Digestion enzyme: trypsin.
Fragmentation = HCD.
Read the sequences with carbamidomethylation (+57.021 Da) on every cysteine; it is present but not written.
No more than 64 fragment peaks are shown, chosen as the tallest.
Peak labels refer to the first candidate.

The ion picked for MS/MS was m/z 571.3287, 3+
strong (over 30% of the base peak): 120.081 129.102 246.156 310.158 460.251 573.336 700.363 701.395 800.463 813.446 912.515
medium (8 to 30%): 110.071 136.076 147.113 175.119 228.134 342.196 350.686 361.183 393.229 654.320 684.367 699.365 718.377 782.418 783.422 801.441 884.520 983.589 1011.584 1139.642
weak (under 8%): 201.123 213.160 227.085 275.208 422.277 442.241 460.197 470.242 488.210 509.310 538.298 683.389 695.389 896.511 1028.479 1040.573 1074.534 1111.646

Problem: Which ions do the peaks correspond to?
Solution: 175.119 is y1, 246.156 is y2, 361.183 is y3, 460.251 is y4, 573.336 is y5, 701.395 is y6, 800.463 is y7, 213.160 is b2, 700.363 is b6, 350.686 is b6++, 813.446 is b7, 912.515 is b8, 1011.584 is b9, 1139.642 is b10, 442.241 is y4-H2O, 683.389 is y6-H2O, 684.367 is y6-NH3, 884.520 is a8, 983.589 is a9, 1111.646 is a10, 228.134 is VQ internal, 488.210 is ERSD internal

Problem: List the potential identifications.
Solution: VIERSDIVVQIVDAR
Conf.: 99%
Not ruled out: n/a

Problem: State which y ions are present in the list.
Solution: y1, y2, y3, y4, y5, y6 and y7.